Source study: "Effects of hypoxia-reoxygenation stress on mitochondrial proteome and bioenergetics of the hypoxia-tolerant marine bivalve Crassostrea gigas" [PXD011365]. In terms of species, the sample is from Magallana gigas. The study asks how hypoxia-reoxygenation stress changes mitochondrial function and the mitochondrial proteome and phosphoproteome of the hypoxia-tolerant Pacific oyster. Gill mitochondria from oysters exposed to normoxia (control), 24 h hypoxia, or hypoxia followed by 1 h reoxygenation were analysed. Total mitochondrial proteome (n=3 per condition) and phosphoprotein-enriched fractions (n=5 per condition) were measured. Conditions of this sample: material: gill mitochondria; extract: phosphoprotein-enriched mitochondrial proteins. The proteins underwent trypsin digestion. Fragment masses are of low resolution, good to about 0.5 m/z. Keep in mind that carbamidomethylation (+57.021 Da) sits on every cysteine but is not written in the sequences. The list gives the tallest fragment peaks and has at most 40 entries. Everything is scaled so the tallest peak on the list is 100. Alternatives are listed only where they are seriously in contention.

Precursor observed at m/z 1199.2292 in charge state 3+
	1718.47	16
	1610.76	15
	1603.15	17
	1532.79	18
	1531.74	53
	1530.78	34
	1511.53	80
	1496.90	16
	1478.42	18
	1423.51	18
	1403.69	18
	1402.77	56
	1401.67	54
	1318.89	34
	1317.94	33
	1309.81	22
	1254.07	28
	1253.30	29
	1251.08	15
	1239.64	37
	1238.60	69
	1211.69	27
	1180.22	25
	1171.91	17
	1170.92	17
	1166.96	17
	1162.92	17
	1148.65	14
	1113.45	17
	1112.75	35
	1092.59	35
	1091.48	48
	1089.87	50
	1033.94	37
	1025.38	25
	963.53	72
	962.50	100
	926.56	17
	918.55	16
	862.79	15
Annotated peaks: 962.50: y8; 1091.48: y9; 1238.60: y10; 1401.67: y11; 1530.78: y12; 1112.75: b11; 1211.69: b12; 1610.76: b16; 862.79: b17²⁺; 926.56: b18²⁺; 1033.94: b20²⁺; 1253.30: b23²⁺; 1317.94: b24²⁺; 1478.42: b27-H2O²⁺; 963.53: y8+i; 1092.59: y9+i; 1239.64: y10+i; 1402.77: y11+i
Ranking:
1. GGVNDASHFNIVGNLDIQDVEYFEPLEDDFVK 90%
Formula: C161H235N39O55
Theoretical neutral mass: 3594.6791 Da
Precursor error: -3.7 ppm
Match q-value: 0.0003
Order not shown by the fragments: G1-I11, G13-D16, D19-V20, P25-K32